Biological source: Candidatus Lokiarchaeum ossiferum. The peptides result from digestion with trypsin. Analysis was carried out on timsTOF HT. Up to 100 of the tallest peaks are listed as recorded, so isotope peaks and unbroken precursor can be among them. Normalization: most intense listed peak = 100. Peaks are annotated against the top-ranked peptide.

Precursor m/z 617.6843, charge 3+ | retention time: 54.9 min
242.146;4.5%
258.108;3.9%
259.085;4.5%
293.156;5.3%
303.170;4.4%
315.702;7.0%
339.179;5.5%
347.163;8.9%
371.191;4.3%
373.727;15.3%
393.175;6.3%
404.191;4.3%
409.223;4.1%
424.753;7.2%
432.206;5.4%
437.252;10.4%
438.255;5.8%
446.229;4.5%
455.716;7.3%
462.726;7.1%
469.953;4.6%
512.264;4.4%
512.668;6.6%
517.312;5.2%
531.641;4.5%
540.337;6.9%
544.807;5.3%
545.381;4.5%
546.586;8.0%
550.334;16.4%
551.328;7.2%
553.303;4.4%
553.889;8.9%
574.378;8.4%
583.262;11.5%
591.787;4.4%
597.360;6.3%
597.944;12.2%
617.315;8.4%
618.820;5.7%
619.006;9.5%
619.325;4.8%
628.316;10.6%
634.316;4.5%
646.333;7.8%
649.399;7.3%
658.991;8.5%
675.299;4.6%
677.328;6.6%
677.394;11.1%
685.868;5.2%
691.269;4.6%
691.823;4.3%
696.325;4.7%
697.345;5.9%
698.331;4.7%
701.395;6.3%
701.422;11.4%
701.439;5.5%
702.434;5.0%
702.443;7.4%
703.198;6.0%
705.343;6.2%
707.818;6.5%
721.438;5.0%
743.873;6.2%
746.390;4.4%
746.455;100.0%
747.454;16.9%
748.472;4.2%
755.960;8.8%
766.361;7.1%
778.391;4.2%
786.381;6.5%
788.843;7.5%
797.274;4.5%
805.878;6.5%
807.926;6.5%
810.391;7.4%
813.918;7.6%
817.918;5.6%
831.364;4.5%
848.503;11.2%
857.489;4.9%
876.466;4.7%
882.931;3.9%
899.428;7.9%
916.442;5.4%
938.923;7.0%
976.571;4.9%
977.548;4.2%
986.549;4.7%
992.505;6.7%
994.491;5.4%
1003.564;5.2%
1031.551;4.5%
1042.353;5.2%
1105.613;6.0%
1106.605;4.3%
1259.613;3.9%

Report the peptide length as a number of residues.
Residues: 16.

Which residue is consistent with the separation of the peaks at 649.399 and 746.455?
The observed gap, 97.056, agrees with the residue mass of proline (P), 97.053.

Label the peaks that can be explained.
437.252 -> y3 +VYR, 550.334 -> y4 +L, 649.399 -> y5 +V, 746.455 -> y6 +P, 373.727 -> y6++, 1003.564 -> y8 +QE, 315.702 -> b6++, 701.439 -> b7 +A, 848.503 -> b8 +F, 424.753 -> b8++, 976.571 -> b9 +Q, 1105.613 -> b10 +E, 553.303 -> b10++, 857.489 -> y7-H2O, 986.549 -> y8-NH3, 404.191 -> internal GAFQ, 438.255 -> y3 isotope, 747.454 -> y6 isotope

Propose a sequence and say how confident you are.
1. KFIAIGAFQEPVLVYR, 99%